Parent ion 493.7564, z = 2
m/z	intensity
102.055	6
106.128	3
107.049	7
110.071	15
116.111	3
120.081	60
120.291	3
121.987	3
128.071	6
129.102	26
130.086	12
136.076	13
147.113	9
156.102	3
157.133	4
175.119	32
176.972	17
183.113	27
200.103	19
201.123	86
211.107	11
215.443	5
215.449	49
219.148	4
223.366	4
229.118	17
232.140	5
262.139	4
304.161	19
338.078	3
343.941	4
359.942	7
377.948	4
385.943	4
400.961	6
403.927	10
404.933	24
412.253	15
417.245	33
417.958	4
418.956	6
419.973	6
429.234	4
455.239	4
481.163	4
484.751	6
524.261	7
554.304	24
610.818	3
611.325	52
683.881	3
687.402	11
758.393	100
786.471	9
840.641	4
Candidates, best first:
#1 EVFGHLER: 0.99
Mods: none
Chemical formula: C44H67N13O13
Precursor mass error: +0.1 ppm
Share of listed intensity explained: 56%
Bond coverage: 7 of 7
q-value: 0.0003
Protein: CyanoQ (psbQ, P73048)
Protein's organism: Synechocystis sp.
Neutral mass: 985.498 Da
Stretches of unproven order: none
Interpreted peaks: a1 at 102.055, immonium H at 110.071, immonium F at 120.081, y1 at 175.119, a2 at 201.123, b2-H2O at 211.107, b2 at 229.118, y2 at 304.161, y3 at 417.245, y7^2+ at 429.234, internal FGHL at 455.239, precursor-H2O^2+ at 484.751, y4 at 554.304, y5 at 611.325, y6 at 758.393

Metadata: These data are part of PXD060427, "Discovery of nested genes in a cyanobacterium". Species: Synechocystis sp. PCC 6803. The sample: strain: PCC 6803; material: cells; genotype: wild type with plasmid pVZ322S expressing Slr1079-3xFLAG; treatment: bait: Slr1079-3xFLAG; time: 24 h after rhamnose induction; medium: CD medium (high-density cultivation); extract: anti-FLAG co-immunoprecipitation eluate. Digested with trypsin. Spectrometer: Q Exactive HF. Peaks come from MaxQuant's processed lists, in which most multiply charged fragments are given as 1+.